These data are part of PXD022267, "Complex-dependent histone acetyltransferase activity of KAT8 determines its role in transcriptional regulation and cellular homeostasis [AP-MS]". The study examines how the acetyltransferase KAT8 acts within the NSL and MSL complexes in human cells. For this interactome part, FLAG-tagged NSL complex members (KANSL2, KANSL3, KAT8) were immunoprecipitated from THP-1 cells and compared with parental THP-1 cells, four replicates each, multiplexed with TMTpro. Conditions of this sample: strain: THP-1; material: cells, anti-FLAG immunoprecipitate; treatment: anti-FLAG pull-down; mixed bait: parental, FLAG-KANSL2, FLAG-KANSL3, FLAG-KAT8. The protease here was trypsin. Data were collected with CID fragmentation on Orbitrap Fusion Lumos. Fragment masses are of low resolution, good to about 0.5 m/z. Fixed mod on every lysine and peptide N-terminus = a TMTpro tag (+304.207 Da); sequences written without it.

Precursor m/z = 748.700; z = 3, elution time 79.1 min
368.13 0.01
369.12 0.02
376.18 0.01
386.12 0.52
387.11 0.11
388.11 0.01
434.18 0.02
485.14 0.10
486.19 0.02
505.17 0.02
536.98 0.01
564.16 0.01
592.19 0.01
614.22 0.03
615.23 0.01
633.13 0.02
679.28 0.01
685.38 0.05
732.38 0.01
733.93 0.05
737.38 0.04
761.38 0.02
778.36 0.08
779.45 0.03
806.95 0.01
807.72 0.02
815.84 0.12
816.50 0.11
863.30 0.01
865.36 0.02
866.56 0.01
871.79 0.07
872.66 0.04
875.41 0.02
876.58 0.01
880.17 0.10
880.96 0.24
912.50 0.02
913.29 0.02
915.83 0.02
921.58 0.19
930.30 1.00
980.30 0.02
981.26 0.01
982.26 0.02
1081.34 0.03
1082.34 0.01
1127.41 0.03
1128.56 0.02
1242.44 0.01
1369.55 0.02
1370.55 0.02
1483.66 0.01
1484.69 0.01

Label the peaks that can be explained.
mz,ion
386.12,y3
485.14,y4
614.22,y5
761.38,y6
434.18,b1
778.36,b5
1127.41,b8
1369.55,b10
685.38,b10 2+
815.84,b12 2+
880.17,b13 2+
930.30,b14 2+
369.12,y3-NH3
387.11,y3 isotope
486.19,y4 isotope
615.23,y5 isotope
779.45,b5 isotope
1128.56,b8 isotope
1370.55,b10 isotope

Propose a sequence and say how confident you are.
{"EASSVSDFNQNFEVPNR": "99%"}

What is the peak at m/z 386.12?
The m/z 386.12 peak is y3, meaning the last 3 residues (PNR), charge 1+.

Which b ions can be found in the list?
b1, b5, b8, b10, b12, b13 and b14.